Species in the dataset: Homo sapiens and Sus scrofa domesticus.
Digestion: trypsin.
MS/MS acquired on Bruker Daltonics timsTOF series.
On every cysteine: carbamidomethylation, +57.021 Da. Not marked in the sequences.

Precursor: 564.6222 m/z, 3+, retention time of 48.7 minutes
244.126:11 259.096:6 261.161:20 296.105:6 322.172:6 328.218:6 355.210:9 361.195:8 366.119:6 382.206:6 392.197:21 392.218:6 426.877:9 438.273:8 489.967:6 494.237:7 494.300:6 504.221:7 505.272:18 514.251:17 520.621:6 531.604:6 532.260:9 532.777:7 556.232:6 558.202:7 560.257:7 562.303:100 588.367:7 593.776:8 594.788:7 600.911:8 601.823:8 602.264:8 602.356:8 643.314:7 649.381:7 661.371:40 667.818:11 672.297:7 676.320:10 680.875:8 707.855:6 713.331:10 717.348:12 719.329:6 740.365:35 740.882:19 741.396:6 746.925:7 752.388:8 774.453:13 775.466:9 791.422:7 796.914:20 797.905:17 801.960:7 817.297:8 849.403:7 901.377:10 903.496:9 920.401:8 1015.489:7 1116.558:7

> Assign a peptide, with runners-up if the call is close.
SETITEQELVGLMNK (99%)

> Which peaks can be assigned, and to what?
261.16 -> y2; 392.20 -> y3; 562.30 -> y5; 661.37 -> y6; 774.45 -> y7; 903.50 -> y8; 532.26 -> b5; 244.13 -> y2-NH3; 514.25 -> b5-H2O; 901.38 -> b8-NH3

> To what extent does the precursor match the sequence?
Calculated m/z 564.6222 implies an error of 0.0 ppm.

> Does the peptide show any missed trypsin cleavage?
Count: 0.

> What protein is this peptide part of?
Carbonyl reductase (NADPH) (A0A8W4FJK6, Sus scrofa), residues 178 to 192.